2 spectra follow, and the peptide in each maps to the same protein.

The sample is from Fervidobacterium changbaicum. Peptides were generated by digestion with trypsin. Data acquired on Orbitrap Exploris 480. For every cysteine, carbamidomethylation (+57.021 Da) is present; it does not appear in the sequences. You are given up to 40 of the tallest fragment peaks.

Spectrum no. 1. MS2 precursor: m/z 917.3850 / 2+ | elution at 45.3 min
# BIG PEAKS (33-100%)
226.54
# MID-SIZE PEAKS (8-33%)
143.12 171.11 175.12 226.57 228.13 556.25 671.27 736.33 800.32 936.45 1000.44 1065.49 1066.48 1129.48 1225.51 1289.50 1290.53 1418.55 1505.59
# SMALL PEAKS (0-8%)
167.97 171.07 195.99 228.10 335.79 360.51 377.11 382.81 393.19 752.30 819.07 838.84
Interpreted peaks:
175.12 y1
393.19 y3
556.25 y4
671.27 y5
800.32 y6
1000.44 y8
1129.48 y9
1289.50 y10
1418.55 y11
1505.59 y12
171.11 b2
228.13 b3
736.33 y6-CH4SO
936.45 y8-CH4SO
1065.49 y9-CH4SO
1225.51 y10-CH4SO
143.12 a2
377.11 internal SEC
1066.48 y9-CH4SO M+1
Leading candidate: AVGTSECESIEDYM[Oxidation]AR 0.99

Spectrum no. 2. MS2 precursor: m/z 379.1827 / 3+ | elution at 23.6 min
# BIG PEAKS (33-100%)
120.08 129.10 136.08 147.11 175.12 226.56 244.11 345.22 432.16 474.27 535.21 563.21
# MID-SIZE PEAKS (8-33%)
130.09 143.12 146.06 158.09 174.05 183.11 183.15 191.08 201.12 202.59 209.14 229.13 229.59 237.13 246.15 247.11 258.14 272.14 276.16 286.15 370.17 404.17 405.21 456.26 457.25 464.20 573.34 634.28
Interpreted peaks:
175.12 y1
246.15 y2
345.22 y3
474.27 y4
573.34 y5
272.14 b2
432.16 b3
563.21 b4
158.09 y1-NH3
229.13 y2-NH3
456.26 y4-H2O
404.17 a3
535.21 a4
Leading candidate: DRCMVEVAR 0.99

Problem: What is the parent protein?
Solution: 4Fe-4S dicluster domain-containing protein (CBS1_01715, A0ABX5QUE9).

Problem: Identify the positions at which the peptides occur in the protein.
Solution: AVGTSECESIEDYMAR (149-164), DRCMVEVAR (463-471).

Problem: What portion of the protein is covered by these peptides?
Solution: Coverage by residue: 25 of 624 (4%).